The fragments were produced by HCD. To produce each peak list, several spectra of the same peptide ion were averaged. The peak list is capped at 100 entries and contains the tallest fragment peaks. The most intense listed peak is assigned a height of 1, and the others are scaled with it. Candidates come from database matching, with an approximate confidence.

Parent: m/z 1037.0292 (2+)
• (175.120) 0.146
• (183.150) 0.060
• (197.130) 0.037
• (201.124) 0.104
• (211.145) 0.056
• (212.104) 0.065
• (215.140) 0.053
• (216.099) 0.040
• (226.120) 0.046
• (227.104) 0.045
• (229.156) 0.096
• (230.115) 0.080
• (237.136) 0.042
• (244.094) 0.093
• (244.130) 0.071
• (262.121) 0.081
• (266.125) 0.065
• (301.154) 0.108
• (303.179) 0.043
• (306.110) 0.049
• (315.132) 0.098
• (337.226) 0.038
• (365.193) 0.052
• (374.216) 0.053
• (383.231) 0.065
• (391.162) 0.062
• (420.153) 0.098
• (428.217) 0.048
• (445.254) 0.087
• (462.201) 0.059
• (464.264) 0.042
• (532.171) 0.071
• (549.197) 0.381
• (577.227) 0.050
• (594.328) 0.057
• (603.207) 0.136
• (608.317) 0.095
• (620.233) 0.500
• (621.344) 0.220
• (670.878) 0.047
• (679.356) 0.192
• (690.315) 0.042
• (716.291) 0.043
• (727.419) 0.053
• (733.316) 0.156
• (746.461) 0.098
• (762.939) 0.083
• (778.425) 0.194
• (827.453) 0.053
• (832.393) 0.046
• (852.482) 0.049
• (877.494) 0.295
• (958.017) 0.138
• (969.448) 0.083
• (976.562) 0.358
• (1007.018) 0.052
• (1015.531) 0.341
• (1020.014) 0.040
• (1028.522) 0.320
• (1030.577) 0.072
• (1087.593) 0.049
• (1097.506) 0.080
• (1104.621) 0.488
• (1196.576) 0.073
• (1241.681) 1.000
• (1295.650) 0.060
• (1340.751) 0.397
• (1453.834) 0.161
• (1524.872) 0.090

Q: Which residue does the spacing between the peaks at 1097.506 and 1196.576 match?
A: The residue mass of valine (V) is 99.068, which matches the gap of 99.070.

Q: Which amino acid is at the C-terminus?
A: R = arginine.

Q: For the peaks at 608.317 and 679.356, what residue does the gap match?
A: That is a gap of 71.039, so it matches alanine (A) (residue mass 71.037).

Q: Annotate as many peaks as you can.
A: 175.120 is y1 +R, 303.179 is y3 +GA, 374.216 is y4 +A, 445.254 is y5 +A, 608.317 is y6 +Y, 679.356 is y7 +A, 778.425 is y8 +V, 877.494 is y9 +V, 976.562 is y10 +V, 1104.621 is y11 +Q, 1241.681 is y12 +H, 621.344 is y12^2, 1340.751 is y13 +V, 670.878 is y13^2, 1453.834 is y14 +L, 727.419 is y14^2, 1524.872 is y15 +A, 762.939 is y15^2, 827.453 is y16^2 +E, 958.017 is y18^2 +FN, 306.110 is b2 +(carb)-DF, 420.153 is b3 +N, 549.197 is b4 +E, 620.233 is b5 +A, 733.316 is b6 +L, 832.393 is b7 +V, 969.448 is b8 +H, 1097.506 is b9 +Q, 1196.576 is b10 +V, 1295.650 is b11 +V, 1087.593 is y11-NH3, 532.171 is b4-NH3, 603.207 is b5-NH3, 716.291 is b6-NH3, 1028.522 is p-NH3^2, 216.099 is int(NE-CO), 237.136 is int(VH), 244.094 is int(NE), 262.121 is int(FN), 266.125 is int(HQ), 315.132 is int(NEA), 365.193 is int(VHQ), 391.162 is int(FNE), 428.217 is int(NEAL), 462.201 is int(FNEA), 464.264 is int(VHQV)

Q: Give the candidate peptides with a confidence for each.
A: (carb)-DFNEALVHQVVVAYAAGAR
Confidence: 99%
Other candidates: none

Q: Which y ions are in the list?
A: y1, y3, y4, y5, y6, y7, y8, y9, y10, y11, y12, y13, y14, y15, y16 and y18.